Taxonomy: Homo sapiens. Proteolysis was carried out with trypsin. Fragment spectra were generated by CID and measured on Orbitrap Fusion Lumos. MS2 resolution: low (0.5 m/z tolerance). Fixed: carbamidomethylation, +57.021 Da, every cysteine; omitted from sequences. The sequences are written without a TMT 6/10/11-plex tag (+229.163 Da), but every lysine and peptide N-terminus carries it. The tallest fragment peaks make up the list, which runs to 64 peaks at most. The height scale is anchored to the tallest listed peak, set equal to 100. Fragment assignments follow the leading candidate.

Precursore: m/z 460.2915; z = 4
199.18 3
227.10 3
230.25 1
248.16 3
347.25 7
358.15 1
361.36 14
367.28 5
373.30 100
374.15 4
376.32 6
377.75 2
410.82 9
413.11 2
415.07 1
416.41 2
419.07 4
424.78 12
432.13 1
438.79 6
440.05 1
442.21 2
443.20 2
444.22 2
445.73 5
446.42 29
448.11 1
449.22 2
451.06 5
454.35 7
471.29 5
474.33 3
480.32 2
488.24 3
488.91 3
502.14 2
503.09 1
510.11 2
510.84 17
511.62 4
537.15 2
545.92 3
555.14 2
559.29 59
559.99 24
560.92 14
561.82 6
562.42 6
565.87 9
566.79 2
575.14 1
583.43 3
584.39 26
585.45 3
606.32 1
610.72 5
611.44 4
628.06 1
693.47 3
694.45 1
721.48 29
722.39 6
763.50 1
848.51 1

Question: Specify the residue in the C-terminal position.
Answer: K (lysine).

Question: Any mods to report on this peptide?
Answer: Nope.

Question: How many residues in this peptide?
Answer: The peptide is 10 residues long.

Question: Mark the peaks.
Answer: 376.32 [y1 +K]; 410.82 [y3++ +SK]; 446.42 [y4++ +A]; 510.84 [y5++ +E]; 559.29 [y6++ +P]; 373.30 [y6+++]; 471.29 [b2 +QI]; 584.39 [b3 +L]; 721.48 [b4 +H]; 361.36 [b4++]; 474.33 [b6++ +PE]; 585.45 [b3 13C]; 722.39 [b4 13C]

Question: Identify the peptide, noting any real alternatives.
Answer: {"QILHPEASKK": "high"}

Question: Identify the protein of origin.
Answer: Epithelial splicing regulatory protein 1 (ESRP1, Q6NXG1), residues 116 to 125.